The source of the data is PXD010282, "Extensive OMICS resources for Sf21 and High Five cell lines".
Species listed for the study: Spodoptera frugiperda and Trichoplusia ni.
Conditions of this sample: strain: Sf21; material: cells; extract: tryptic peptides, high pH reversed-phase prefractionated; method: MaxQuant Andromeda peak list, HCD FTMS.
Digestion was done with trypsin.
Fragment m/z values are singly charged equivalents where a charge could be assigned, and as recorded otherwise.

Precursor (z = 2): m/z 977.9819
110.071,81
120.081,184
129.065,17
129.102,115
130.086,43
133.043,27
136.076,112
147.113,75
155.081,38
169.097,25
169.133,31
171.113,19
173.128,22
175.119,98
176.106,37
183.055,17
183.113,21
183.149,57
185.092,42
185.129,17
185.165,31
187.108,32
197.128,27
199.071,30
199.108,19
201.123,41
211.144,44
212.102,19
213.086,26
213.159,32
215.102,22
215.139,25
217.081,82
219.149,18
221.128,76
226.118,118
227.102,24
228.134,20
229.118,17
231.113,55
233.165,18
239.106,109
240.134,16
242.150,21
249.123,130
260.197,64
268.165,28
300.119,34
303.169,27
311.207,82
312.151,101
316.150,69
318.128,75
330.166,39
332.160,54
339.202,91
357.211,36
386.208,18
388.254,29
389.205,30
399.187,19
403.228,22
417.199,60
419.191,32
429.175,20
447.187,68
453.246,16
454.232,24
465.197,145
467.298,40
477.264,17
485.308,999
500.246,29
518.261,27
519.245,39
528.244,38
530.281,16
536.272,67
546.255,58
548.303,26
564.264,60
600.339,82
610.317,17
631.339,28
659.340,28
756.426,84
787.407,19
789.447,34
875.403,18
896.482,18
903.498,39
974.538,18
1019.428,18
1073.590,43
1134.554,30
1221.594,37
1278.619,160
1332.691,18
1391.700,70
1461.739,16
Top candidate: FTTDVIGSC[Carbamidomethyl]AFGVDPGALK - 0.99
Mods: carbamidomethylation on C9
Calculated monoisotopic mass: 1953.9506 Da
Precursor error: -0.7 ppm
Explained intensity: 68%
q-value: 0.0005
Observed mass: 1953.949 Da
What each peak is: 485.308 [y5]; 120.081 [Imm-F]; 1278.619 [y13]; 465.197 [b4]; 249.123 [b2]; 226.118 [internal PGA]; 129.102 [y1-H2O]; 339.202 [internal PGAL]; 756.426 [y8]; 217.081 [internal TD]; 600.339 [y6]; 221.128 [a2]; 318.128 [internal TTD]; 147.113 [y1]; 1391.700 [y14]; 316.150 [internal TDV]; 447.187 [b4-H2O]; 536.272 [a5]; 260.197 [y2]; 417.199 [internal TTDV]; 564.264 [b5]; 546.255 [b5-H2O]; 231.113 [b2-H2O]; 332.160 [b3-H2O]; 130.086 [y1-NH3]; 185.092 [internal DP-CO]; 903.498 [y9]; 155.081 [internal PG]; 1221.594 [y12]; 357.211 [internal VIGS]; 300.119 [internal TTD-H2O]; 419.191 [internal FGVD]; 213.159 [internal VI]; 187.108 [internal DV-CO]; 185.165 [internal VI-CO]; 199.071 [internal TD-H2O]; 1134.554 [y11]; 388.254 [y4]; 659.340 [b6-H2O]; 133.043 [Imm-C(cam)]; 213.086 [internal DP]; 215.102 [internal DV]; 242.150 [internal GAL]; 171.113 [internal IG]; 974.538 [y10]; 185.129 [internal AL]; 129.065 [internal GA]